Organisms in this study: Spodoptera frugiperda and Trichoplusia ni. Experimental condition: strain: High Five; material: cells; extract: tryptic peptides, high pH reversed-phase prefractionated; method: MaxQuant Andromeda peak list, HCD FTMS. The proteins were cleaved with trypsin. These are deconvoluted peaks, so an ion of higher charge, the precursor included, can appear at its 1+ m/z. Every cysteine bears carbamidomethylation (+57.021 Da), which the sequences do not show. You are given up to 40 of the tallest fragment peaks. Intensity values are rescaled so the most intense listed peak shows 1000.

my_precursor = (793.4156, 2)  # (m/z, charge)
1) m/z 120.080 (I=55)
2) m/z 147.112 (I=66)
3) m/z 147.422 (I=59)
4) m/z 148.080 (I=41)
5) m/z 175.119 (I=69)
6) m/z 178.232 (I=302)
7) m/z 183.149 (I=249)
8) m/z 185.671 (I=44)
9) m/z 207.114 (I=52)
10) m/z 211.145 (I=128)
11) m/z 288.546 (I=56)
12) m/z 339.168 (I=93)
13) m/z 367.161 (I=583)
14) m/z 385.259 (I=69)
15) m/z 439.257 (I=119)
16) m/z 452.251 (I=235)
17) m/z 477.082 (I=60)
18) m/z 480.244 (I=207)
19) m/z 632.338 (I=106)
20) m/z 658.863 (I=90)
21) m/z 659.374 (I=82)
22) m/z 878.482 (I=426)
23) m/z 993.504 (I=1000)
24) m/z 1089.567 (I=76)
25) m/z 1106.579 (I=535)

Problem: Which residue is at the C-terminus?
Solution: That is lysine (K).

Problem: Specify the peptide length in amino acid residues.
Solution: It has 14 residues.

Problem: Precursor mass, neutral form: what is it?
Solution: 1584.817 Da [(m/z − 1.00728) × 2].

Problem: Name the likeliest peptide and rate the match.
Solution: [-17.0265]-QSAPLIDFVNDQKK
Reliability: very high, 99%

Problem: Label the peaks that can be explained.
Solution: 147.112 = y1; 632.338 = y5; 878.482 = y7; 993.504 = y8; 1106.579 = y9; 658.863 = y11²⁺; 367.161 = b4; 480.244 = b5; 385.259 = y3-H2O; 1089.567 = y9-NH3; 339.168 = a4; 452.251 = a5; 183.149 = int. PL-CO; 211.145 = int. PL; 439.257 = int. PLID; 120.080 = imm F

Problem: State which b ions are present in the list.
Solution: b4 and b5.

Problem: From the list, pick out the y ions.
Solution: y1, y5, y7, y8, y9 and y11.

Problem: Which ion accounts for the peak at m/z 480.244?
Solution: What appears at m/z 480.244 is b5, namely the first 5 residues (QSAPL), charge 1+.

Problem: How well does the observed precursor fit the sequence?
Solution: Against the calculated m/z of 793.4147, the error is +1.2 ppm.